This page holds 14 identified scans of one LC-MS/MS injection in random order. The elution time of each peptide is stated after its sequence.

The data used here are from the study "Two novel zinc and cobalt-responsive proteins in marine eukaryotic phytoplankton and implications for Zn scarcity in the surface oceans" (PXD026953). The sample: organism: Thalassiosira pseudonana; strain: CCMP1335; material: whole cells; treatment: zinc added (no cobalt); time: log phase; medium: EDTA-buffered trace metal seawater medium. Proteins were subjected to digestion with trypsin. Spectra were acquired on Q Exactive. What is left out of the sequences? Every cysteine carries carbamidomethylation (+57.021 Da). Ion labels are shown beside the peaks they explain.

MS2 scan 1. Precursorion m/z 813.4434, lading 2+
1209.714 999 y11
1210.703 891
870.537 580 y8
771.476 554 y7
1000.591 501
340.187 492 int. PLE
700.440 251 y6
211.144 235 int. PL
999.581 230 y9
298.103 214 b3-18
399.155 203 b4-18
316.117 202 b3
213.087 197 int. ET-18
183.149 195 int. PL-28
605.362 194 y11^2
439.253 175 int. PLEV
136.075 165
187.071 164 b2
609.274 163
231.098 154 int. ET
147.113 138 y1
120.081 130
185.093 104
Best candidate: EGETPLEVAAQQLIK
Assignment confidence: confident, 99%
Alternatives: nothing close
RT: 190.4 min

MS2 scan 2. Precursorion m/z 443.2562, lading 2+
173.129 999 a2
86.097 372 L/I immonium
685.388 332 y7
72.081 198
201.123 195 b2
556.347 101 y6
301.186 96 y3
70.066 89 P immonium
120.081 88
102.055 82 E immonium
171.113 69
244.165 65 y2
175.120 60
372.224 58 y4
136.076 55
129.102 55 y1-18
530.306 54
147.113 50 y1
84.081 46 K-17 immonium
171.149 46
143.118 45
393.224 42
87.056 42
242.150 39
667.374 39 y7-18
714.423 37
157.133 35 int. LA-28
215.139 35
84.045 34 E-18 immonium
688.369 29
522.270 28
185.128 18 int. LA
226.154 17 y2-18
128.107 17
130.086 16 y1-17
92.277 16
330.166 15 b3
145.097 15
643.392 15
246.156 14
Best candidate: SIELAAGPK
Assignment confidence: confident, 99%
Alternatives: nothing close
RT: 64.7 min

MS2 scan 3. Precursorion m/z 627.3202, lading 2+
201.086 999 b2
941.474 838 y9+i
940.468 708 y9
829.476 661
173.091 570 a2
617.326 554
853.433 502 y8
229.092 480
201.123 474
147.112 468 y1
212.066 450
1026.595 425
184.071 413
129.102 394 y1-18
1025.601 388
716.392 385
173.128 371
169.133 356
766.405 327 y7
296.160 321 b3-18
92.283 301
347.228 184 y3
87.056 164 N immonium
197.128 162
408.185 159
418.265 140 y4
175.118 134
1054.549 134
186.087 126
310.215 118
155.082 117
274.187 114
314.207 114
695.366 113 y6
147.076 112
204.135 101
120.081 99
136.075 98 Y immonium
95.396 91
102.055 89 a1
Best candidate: EALSSANYASIK
Assignment confidence: confident, 99%
Alternatives: nothing close
RT: 81.1 min

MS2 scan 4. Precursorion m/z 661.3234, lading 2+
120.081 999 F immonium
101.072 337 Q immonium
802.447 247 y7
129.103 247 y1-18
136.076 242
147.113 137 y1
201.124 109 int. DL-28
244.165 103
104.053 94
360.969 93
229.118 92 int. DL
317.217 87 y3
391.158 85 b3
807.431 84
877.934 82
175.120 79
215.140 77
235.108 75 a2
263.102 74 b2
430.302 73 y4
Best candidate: FDQEWADLGIK
Assignment confidence: confident, 99%
Alternatives: nothing close
RT: 147.7 min

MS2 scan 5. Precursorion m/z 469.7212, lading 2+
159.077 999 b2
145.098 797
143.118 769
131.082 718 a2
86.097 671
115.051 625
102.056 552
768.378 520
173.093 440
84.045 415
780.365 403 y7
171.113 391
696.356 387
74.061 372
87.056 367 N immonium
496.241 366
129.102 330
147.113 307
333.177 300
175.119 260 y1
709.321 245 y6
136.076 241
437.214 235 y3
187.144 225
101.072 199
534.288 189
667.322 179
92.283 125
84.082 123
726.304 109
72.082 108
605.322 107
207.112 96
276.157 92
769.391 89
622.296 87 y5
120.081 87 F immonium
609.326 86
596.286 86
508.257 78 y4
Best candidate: SAASNAFDR
Assignment confidence: confident, 99%
Alternatives: nothing close
RT: 43.5 min

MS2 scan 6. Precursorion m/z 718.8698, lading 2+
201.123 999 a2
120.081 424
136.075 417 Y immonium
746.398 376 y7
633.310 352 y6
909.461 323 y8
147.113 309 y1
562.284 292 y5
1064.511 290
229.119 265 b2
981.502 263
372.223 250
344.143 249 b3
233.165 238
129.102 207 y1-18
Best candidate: EVDLAYLAAQTDK
Assignment confidence: confident, 99%
Alternatives: nothing close
RT: 131.4 min

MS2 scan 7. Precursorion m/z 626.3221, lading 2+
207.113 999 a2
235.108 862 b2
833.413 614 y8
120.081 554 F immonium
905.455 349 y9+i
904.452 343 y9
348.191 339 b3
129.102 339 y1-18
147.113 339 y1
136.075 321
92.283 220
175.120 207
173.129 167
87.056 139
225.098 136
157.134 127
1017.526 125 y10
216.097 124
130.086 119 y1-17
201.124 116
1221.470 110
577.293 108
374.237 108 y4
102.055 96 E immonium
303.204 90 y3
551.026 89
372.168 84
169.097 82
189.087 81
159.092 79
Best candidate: SFLAGCEIAGVK
Assignment confidence: confident, 99%
Alternatives: nothing close
RT: 118.0 min

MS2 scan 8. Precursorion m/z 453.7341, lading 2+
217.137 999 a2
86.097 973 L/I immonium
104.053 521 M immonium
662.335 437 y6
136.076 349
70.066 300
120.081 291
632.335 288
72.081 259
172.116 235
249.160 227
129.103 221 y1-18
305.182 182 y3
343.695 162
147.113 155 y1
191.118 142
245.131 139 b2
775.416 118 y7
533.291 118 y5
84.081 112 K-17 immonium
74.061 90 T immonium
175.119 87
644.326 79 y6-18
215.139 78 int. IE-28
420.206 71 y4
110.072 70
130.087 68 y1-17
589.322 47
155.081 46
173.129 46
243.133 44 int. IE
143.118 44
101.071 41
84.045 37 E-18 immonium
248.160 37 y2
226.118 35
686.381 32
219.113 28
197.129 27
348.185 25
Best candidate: MIEIDGTK
Assignment confidence: confident, 99%
Alternatives: nothing close
RT: 68.5 min

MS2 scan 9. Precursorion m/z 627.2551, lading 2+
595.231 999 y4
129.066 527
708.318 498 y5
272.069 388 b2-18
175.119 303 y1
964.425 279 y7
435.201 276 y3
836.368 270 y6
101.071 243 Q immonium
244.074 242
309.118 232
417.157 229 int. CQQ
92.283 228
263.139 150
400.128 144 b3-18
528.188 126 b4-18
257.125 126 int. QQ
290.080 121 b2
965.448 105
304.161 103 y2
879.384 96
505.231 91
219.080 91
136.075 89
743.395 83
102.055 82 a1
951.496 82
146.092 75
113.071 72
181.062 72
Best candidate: ECQQICMER
Assignment confidence: confident, 99%
Alternatives: nothing close
RT: 52.3 min

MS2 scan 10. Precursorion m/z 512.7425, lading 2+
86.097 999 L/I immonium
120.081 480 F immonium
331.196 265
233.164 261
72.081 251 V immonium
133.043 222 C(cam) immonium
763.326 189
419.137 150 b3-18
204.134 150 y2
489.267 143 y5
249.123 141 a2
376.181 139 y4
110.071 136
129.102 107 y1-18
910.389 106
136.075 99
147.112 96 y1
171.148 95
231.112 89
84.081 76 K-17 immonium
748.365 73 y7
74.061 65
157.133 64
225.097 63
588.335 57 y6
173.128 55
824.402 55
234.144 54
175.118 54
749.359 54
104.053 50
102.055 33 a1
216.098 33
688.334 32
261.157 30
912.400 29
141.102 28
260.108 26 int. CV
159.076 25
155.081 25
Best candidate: EFCVIGDGK
Assignment confidence: confident, 99%
Alternatives: nothing close
RT: 84.0 min

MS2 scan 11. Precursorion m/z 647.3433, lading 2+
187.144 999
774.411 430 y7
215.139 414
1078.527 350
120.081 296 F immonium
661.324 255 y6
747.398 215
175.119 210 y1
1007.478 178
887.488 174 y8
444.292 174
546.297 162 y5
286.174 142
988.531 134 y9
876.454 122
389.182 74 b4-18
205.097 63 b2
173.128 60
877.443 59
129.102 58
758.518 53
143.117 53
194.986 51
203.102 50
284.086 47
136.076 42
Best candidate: FGTTIIDTQAAR
Assignment confidence: confident, 99%
Alternatives: nothing close
Apparently also in the isolation window: TIAMESTDGLVR, charge 2, m/z 646.83; its peaks: b2 215.14, b3 286.17, y4 444.29, y7 747.40, y9 1007.48
RT: 94.5 min

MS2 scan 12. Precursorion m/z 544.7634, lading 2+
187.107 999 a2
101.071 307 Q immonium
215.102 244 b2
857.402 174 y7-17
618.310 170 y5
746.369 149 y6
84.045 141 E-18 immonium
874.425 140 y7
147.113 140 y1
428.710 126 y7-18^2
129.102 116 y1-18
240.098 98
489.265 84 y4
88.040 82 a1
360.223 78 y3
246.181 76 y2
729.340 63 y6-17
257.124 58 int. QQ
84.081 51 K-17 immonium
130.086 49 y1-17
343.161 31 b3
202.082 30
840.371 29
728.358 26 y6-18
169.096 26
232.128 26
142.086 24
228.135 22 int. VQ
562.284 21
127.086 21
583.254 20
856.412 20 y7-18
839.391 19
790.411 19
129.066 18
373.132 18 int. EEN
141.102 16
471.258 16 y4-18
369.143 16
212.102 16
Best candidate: DVQQEENVK
Assignment confidence: confident, 99%
Alternatives: nothing close
RT: 29.1 min

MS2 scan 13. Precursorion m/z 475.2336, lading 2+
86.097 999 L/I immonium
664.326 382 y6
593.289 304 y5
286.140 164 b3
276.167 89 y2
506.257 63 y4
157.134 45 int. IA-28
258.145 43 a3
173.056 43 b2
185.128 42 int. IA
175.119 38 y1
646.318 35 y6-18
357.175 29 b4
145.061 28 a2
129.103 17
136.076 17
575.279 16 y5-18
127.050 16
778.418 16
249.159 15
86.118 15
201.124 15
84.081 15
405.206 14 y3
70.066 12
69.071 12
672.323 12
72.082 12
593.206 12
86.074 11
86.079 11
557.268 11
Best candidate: GDIASTETR
Assignment confidence: confident, 99%
Alternatives: nothing close
RT: 27.4 min

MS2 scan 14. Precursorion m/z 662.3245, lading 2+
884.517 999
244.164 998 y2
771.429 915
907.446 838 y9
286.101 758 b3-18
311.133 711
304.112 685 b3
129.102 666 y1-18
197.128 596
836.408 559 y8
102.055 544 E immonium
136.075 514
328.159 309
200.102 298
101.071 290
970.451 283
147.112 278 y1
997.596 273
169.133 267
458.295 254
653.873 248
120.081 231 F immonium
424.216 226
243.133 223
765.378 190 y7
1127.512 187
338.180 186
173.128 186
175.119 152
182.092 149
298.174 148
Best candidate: SSELAADSTAFPK
Assignment confidence: confident, 99%
Alternatives: nothing close
Apparently also in the isolation window: QAQILAQNPTLK, charge 2, m/z 662.88; its peaks: b2 200.10, b3 328.16, y4 458.30, y7 771.43, y8 884.52, y9 997.60
RT: 84.9 min